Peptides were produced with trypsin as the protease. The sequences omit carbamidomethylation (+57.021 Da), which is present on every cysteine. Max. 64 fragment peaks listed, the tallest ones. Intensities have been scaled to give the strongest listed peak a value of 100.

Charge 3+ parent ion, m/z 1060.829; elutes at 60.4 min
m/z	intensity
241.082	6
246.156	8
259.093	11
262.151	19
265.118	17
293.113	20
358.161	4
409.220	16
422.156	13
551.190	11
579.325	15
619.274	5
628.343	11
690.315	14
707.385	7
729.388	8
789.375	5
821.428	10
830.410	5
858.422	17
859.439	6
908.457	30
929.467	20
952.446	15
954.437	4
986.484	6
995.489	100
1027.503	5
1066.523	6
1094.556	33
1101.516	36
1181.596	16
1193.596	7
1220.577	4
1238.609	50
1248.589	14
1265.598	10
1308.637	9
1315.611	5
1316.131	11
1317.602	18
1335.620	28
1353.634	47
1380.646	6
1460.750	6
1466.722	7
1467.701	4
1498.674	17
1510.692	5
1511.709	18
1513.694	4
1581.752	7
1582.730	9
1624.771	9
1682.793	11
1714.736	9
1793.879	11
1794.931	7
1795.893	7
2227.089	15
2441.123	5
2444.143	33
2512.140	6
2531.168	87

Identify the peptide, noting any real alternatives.
1. VGDRTVTEAGDFSYTDLDGSVSSNQGLYAR: confident, 99%

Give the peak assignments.
- 246.156: y2
- 409.220: y3
- 579.325: y5
- 707.385: y6
- 821.428: y7
- 908.457: y8
- 995.489: y9
- 1094.556: y10
- 1181.596: y11
- 1238.609: y12
- 1353.634: y13
- 1466.722: y14
- 1581.752: y15
- 1682.793: y16
- 628.343: b6
- 729.388: b7
- 858.422: b8
- 929.467: b9
- 986.484: b10
- 1101.516: b11
- 1248.589: b12
- 1335.620: b13
- 1498.674: b14
- 1714.736: b16
- 1317.602: b13-H2O
- 265.118: internal-YT
Probable second peptide in the scan: YEEEVSGCTACVGLISDDKIYVANAGDSR, charge 3, m/z 1060.15; its peaks: y2 262.151, b2 293.113, b3 422.156, y6 619.274, y7 690.315, y9 952.446